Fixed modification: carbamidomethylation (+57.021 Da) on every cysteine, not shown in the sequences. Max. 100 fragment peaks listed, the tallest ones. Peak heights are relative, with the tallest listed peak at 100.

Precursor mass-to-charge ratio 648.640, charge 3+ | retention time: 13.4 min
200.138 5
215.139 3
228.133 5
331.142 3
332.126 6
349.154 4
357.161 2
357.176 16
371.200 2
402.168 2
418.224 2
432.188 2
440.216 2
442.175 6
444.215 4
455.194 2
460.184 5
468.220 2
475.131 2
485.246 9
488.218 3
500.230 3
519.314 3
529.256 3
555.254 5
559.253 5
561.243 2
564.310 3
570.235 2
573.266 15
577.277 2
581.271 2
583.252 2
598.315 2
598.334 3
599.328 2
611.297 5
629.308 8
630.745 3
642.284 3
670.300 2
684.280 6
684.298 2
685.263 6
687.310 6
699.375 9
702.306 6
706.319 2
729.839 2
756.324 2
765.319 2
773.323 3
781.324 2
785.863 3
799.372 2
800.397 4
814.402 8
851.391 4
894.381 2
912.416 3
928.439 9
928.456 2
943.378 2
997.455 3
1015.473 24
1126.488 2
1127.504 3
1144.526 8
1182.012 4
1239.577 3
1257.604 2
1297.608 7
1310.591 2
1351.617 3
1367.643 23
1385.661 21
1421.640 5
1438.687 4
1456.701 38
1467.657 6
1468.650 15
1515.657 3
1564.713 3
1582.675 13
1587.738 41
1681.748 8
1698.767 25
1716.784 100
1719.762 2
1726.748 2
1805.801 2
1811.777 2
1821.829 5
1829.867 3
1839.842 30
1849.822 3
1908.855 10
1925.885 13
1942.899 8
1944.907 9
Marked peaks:
m/z 1716.78: y15+
m/z 1587.74: y14+
m/z 1456.70: y13+
m/z 1698.77: y15-H2O+
m/z 1015.47: y9+
m/z 1367.64: y12-H2O+
m/z 1385.66: y12+
m/z 357.18: b3+
m/z 485.25: y4+
m/z 699.38: y6+
m/z 1144.53: y10+
m/z 629.31: y11++
m/z 814.40: y7+
m/z 687.31: b6+
m/z 332.13: EMA internal
m/z 559.25: b5+
m/z 228.13: b2+
m/z 200.14: a2+
m/z 460.18: EMAQ internal
m/z 800.40: b7+
m/z 1438.69: y13-H2O+
m/z 997.46: y9-H2O+
m/z 785.86: y14-NH3++
m/z 488.22: b4+
m/z 1127.50: y10-NH3+
m/z 1829.87: y16+
m/z 331.14: MAQ internal
m/z 215.14: TI internal
m/z 598.33: y5+
m/z 912.42: b8-NH3+
m/z 928.46: y8+
m/z 371.20: y3+
m/z 1257.60: y11+
m/z 468.22: y4-NH3+
Likeliest peptide: NIEMAQLESNDTINHSK [0.99]
Theoretical neutral mass: 1942.9055 Da
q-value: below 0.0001
Neutral mass: 1942.898 Da
Order not fixed by the main ion series: H15-K17

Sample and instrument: Biological source: Saccharomyces cerevisiae. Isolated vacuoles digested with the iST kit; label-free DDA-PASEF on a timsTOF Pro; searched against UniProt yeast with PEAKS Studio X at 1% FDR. Sample conditions: strain: BY4741; material: isolated vacuoles; genotype: vps35 deletion; time: stationary phase. Protein cleavage by trypsin. The instrument used was timsTOF Pro.